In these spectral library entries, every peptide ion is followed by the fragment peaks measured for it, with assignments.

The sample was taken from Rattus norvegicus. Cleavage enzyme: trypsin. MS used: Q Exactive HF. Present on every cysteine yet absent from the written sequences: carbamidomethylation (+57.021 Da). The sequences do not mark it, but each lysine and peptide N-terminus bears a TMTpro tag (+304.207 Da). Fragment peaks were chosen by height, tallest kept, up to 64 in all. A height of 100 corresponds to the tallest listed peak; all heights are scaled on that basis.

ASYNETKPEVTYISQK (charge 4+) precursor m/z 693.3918
<pre>
110.07;8
120.08;5
136.08;9 = imm. Y
227.10;6
230.17;4
232.18;2
233.18;3
305.21;7 = tag ion
323.23;8
326.17;3 = internal-PEV
376.25;2 = b1
388.29;6
406.26;2
409.21;4
451.32;17 = y1
452.28;7
463.28;2 = b2
562.35;3 = y2-NH3
564.40;2
579.38;5 = y2
604.36;4
620.37;2
622.33;4
626.35;3 = b3
649.38;2 = y3-NH3
651.44;3
666.41;16 = y3
735.42;2
740.39;3 = b4
742.43;3
760.45;2 = internal-ETKP
764.52;4
779.50;4 = y4
822.45;3
843.47;2
864.49;3 = b10++
869.43;3 = b5
935.54;2
980.60;2
993.48;2
1055.63;4
1153.68;2
1156.69;2
1207.70;2
1210.71;2
1224.71;28
1228.73;21
1242.65;2
1245.66;2
1328.71;2
1358.76;2
1367.84;3
1374.79;7 = a7
1383.77;2
1385.85;100
1402.78;44 = b7
1602.92;4
1628.87;11 = b9
1716.00;3
1810.98;9 = b11-H2O
1829.00;7 = b11
1964.06;2 = a12
1973.03;3
1992.06;3 = b12
</pre>
Certainty: 99%

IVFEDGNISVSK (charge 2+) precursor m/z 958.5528
<pre>
179.17;2
230.17;9
232.18;3
233.18;6
305.21;13 = tag ion
388.29;3
390.30;15 = a1
417.30;2
418.30;41 = b1
451.32;14 = y1
489.37;2 = a2
517.37;25 = b2
537.35;2
538.35;29 = y2
636.44;2 = a3
637.42;11 = y3
645.43;1
662.28;1
664.44;12 = b3
676.29;1
706.44;1 = y4-H2O
724.45;29 = y4
765.48;2 = a4
775.36;2
793.48;12 = b4
837.54;9 = y5
848.46;2
851.47;3
908.50;24 = b5
949.55;6 = precursor-H2O++
951.58;4 = y6
965.53;4 = b6
982.55;1
1008.60;23 = y7
1051.57;4 = a7
1079.57;26 = b7
1123.63;10 = y8
1164.66;3 = a8
1192.65;17 = b8
1234.66;2 = y9-H2O
1242.61;1
1252.67;7 = y9
1260.67;6
1262.67;1 = b9-NH3
1279.68;11 = b9
1337.67;2
1350.76;1 = a10
1360.74;8 = b10-H2O
1378.75;5 = b10
1399.74;13 = y10
1447.77;2 = b11-H2O
1465.79;4 = b11
1482.80;2
1498.81;13 = y11
1611.89;3
1683.92;3
1686.94;3
1736.94;6
1740.95;8
1754.96;26
1758.97;44
1898.07;6
1915.09;100
2401.04;1
</pre>
Certainty: 99%